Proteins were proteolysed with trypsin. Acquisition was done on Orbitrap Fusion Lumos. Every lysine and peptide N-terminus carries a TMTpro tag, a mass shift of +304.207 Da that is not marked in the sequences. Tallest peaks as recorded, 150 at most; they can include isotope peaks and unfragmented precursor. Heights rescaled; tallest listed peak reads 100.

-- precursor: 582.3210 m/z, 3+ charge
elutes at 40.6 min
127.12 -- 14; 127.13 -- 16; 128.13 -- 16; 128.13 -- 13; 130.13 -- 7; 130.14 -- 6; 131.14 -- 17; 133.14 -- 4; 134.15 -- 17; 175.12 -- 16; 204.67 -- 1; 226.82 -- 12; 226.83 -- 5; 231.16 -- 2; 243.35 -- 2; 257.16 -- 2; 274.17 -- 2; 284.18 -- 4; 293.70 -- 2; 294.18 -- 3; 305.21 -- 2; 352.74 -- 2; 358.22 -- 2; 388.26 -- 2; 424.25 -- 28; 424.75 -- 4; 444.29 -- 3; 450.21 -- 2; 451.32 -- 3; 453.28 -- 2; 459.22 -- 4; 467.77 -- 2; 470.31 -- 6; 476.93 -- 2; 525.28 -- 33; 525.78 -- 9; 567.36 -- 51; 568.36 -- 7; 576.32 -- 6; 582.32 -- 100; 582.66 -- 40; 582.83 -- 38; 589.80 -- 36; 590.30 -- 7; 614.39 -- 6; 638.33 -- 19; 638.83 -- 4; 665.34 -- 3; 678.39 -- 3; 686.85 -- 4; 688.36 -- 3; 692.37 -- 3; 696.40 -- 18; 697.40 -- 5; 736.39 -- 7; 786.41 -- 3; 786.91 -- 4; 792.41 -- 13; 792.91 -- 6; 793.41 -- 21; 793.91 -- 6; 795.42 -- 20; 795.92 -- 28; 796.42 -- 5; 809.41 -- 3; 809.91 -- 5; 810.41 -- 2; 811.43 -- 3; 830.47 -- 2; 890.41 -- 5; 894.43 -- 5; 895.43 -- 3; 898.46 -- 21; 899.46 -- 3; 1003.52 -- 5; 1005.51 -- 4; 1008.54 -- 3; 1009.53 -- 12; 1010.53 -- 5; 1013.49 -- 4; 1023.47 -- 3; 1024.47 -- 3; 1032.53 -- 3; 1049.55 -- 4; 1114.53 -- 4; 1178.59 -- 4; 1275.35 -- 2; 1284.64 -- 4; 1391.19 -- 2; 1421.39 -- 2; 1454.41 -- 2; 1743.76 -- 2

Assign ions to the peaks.
175.12 -> y1 +R, 470.31 -> y4 +PVV, 567.36 -> y5 +P, 284.18 -> y5(2+), 696.40 -> y6 +E, 811.43 -> y7 +D, 898.46 -> y8 +S, 1013.49 -> y9 +D, 1114.53 -> y10 +T, 1284.64 -> y12 +AV, 231.16 -> b1(2+) +R, 424.25 -> b5(2+), 467.77 -> b6(2+) +S, 1049.55 -> b7 +D, 525.28 -> b7(2+), 1178.59 -> b8 +E, 589.80 -> b8(2+), 638.33 -> b9(2+) +P, 686.85 -> b10(2+) +P, 736.39 -> b11(2+) +V, 257.16 -> y2-NH3, 453.28 -> y4-NH3, 678.39 -> y6-H2O, 793.41 -> y7-H2O, 614.39 -> b3-NH3, 358.22 -> b4-NH3(2+), 830.47 -> b5-NH3, 1032.53 -> b7-NH3, 576.32 -> precursor-H2O(3+), 582.32 -> precursor(3+), 294.18 -> PPV internal, 305.21 -> tag ion, 127.12 -> reporter, 127.13 -> reporter, 128.13 -> reporter, 128.13 -> reporter, 130.13 -> reporter, 130.14 -> reporter, 131.14 -> reporter, 133.14 -> reporter, 134.15 -> reporter, 424.75 -> b5(2+) iso1, 525.78 -> b7(2+) iso1, 568.36 -> y5 iso1, 582.66 -> precursor(3+) iso1, 590.30 -> b8(2+) iso1, 638.83 -> b9(2+) iso1, 697.40 -> y6 iso1, 899.46 -> y8 iso1

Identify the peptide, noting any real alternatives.
1. RAVTDSDEPPVVR [99%]

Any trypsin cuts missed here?
1: after R1.